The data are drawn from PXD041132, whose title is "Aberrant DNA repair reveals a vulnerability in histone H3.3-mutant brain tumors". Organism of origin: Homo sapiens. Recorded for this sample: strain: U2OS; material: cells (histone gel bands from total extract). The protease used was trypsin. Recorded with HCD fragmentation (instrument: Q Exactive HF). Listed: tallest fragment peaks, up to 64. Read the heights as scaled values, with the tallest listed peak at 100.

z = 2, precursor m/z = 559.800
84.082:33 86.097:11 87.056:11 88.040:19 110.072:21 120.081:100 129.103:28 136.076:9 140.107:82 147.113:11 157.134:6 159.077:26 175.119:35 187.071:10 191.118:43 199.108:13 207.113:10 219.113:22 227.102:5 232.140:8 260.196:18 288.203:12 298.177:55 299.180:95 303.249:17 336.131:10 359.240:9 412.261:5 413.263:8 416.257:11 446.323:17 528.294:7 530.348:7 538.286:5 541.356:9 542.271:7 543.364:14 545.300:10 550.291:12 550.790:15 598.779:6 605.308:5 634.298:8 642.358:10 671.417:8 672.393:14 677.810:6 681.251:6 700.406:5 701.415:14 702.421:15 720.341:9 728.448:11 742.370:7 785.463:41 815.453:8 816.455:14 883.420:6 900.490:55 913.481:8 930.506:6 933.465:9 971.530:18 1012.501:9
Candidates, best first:
1) FADGGQK[Propionyl]K[Propionyl]R (90%)
Modifications: propionylation on K7 and propionylation on K8
Molecular formula: C49H79N15O15
Monoisotopic mass: 1117.5880 Da
Intensity explained: 33%
Neutral mass: 1117.585 Da
Annotated peaks: 175.119 y1, 359.240 y2, 543.364 y3, 671.417 y4, 728.448 y5, 785.463 y6, 900.490 y7, 971.530 y8, 219.113 b2, 191.118 a2, 88.040 D immonium, 120.081 F immonium